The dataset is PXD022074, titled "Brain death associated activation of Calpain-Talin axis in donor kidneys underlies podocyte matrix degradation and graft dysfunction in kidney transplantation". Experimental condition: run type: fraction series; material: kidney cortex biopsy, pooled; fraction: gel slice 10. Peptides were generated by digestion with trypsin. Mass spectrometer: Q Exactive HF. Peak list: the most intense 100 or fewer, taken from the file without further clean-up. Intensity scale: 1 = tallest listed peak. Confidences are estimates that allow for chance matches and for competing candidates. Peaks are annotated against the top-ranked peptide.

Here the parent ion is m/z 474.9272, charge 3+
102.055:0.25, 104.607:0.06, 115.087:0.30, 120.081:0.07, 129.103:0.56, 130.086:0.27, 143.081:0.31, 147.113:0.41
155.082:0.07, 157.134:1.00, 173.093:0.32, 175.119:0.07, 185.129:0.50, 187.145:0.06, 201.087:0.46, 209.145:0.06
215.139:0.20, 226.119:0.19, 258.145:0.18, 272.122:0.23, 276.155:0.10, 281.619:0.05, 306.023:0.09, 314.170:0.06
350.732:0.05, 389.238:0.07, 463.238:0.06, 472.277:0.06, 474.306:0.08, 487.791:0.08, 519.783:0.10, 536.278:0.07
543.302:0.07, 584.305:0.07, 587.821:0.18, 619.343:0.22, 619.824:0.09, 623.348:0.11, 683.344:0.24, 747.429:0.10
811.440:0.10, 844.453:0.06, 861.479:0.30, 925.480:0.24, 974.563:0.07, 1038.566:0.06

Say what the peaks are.
ion	m/z
y1 +K	147.113
y2 +E	276.155
y3 +L	389.238
y4 +M(ox)	536.278
y5 +F	683.344
y6 +K	811.440
y7 +N	925.480
y7(2+)	463.238
y8 +L	1038.566
y8(2+)	519.783
y9(2+) +E	584.305
y10(2+) +A	619.824
b2 +LA	185.129
y1-H2O	129.103
y1-NH3	130.086
y2-H2O	258.145
y4-CH4SO	472.277
y5-CH4SO	619.343
y7-CH4SO	861.479
y8-CH4SO	974.563
a2	157.134
internal AA-CO	115.087
internal AA	143.081
internal AE-CO	173.093
internal AE	201.087
internal AAE	272.122
internal AEL	314.170
immonium E	102.055
immonium F	120.081

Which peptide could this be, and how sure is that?
- LAAELNKFM(ox)LEK [very strong]

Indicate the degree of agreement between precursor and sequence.
Calculated m/z 474.9269 implies an error of +0.7 ppm.

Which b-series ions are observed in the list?
b2.

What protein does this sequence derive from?
Propionyl-CoA carboxylase alpha chain, mitochondrial (PCCA, P05165), residues 642 to 653.

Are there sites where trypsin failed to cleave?
The sequence shows 1: after K7.